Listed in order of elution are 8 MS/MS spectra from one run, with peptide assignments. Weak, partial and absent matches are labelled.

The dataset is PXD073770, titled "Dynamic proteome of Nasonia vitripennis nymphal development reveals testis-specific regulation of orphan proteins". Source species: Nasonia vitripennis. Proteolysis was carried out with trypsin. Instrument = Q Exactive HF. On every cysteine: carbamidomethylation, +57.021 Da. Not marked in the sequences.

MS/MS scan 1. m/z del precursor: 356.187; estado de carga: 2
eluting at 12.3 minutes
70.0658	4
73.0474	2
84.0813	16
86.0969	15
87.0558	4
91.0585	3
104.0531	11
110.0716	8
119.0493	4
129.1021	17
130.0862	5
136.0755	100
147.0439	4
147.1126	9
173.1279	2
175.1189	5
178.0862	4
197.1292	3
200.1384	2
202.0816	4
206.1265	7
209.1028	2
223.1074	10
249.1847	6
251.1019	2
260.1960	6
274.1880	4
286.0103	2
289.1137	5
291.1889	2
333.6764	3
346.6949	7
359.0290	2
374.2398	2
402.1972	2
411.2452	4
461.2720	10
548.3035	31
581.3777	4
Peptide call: unidentified

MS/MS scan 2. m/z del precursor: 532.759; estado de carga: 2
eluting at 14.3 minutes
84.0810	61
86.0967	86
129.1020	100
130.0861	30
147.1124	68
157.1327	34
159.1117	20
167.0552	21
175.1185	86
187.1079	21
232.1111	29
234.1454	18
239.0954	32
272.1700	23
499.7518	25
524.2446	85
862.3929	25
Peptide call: unassigned

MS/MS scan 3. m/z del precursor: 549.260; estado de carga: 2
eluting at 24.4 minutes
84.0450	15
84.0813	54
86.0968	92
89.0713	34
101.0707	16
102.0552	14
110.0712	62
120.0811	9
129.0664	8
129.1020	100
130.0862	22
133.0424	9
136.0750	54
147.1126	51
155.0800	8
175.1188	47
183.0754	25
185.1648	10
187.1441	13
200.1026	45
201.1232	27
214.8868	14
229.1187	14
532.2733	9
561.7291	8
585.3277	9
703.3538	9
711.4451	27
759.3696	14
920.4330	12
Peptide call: unknown

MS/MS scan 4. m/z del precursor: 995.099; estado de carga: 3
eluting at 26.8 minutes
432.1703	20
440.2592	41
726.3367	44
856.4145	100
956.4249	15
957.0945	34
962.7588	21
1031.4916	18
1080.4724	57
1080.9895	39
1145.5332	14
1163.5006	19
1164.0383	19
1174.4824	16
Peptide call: no reliable match

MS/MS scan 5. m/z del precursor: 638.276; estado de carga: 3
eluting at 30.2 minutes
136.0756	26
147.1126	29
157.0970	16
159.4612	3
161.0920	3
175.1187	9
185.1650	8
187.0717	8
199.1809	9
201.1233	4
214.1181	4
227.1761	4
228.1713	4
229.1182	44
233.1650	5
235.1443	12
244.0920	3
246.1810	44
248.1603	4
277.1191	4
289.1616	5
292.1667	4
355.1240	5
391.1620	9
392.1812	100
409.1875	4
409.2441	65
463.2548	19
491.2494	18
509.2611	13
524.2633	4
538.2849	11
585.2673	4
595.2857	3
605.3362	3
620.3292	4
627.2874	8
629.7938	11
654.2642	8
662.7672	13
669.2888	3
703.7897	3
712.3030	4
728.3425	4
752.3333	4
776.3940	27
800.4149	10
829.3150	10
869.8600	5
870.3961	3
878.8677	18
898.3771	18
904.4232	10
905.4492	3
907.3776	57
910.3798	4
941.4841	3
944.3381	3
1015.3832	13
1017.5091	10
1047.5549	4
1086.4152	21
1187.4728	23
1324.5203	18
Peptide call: no reliable match

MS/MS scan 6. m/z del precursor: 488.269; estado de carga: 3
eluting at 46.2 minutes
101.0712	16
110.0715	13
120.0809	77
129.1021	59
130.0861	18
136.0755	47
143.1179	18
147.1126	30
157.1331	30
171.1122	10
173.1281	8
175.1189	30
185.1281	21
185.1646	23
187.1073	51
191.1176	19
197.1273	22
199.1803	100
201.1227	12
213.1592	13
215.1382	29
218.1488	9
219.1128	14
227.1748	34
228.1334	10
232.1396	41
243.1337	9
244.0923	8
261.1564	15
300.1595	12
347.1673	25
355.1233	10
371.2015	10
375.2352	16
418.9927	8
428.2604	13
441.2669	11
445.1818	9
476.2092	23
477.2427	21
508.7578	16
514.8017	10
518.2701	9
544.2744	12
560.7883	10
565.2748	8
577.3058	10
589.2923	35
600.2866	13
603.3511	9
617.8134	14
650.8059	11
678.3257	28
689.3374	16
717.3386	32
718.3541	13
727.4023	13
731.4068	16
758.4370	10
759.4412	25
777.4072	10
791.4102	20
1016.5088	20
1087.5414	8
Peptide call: none found

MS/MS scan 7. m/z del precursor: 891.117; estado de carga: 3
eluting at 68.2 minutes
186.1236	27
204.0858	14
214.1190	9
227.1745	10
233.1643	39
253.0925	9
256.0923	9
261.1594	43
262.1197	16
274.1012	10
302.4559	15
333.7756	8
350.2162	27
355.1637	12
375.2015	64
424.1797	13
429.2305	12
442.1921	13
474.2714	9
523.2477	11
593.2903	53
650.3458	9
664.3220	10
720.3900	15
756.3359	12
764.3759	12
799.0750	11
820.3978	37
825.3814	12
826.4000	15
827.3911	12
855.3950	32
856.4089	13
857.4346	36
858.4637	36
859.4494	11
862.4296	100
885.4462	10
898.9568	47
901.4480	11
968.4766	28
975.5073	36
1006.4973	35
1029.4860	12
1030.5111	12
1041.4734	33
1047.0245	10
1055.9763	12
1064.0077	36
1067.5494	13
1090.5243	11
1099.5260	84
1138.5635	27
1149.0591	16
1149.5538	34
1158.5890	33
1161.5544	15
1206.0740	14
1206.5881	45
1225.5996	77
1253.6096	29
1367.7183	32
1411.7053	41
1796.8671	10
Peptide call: IFNVADNTPATCPLKQGTEYIYR
Confidence: 90%
Modified residues: only the fixed ones
Calculated monoisotopic mass: 2670.3112 Da
Intensity explained: 37%
Residues whose order the peaks leave open: I1-F2, N7-T8, P9-T11, P13-K15, G17-R23
Marked peaks:
y(7)	901.4480
y(8)	1029.4860
y(11)	1367.7183
y(12)(2+)	764.3759
y(15)	1796.8671
y(15)(2+)	898.9568
y(17)(2+)	1006.4973
y(18)(2+)	1064.0077
y(19)(2+)	1099.5260
y(20)(2+)	1149.0591
y(21)(2+)	1206.0740
b(2)	261.1594
b(3)	375.2015
b(4)	474.2714
y(6)-H2O	826.4000
y(6)-NH3	827.3911
y(19)-H2O(2+)	1090.5243
b(21)-H2O(2+)	1158.5890
a(2)	233.1643
precursor-NH3(3+)	885.4462
y(20)(2+) isotope	1149.5538
Looks chimeric with: VIHDNFEIVEGLM(ox)TTVHATTATQK/3 at m/z 891.12, with b(3) 350.2162, y(7) 720.3900, b(7) 855.3950, b(8) 968.4766, b(9) 1067.5494, b(11) 1253.6096

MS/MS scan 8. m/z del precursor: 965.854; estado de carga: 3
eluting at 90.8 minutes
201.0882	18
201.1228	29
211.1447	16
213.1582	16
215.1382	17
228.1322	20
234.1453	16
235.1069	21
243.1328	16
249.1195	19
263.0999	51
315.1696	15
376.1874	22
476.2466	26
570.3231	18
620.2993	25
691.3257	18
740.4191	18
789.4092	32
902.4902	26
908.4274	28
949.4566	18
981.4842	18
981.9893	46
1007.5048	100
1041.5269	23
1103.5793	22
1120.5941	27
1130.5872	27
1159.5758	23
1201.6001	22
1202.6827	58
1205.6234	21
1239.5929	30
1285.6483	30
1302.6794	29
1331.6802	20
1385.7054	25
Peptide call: VGATAAVYSAAILEYLTAEVLELAGNASK
Confidence: 90%
Modified residues: none
Calculated monoisotopic mass: 2894.5277 Da
Intensity explained: 22%
Residues whose order the peaks leave open: V1-A3, T4-V7, Y8-L16, T17-A18, E19-V20, E22-A24, G25-A27, S28-K29
Marked peaks:
y(2)	234.1453
y(5)	476.2466
y(8)	789.4092
y(9)	902.4902
y(11)	1130.5872
y(13)	1302.6794
b(3)	228.1322
b(7)	570.3231
y(13)-NH3	1285.6483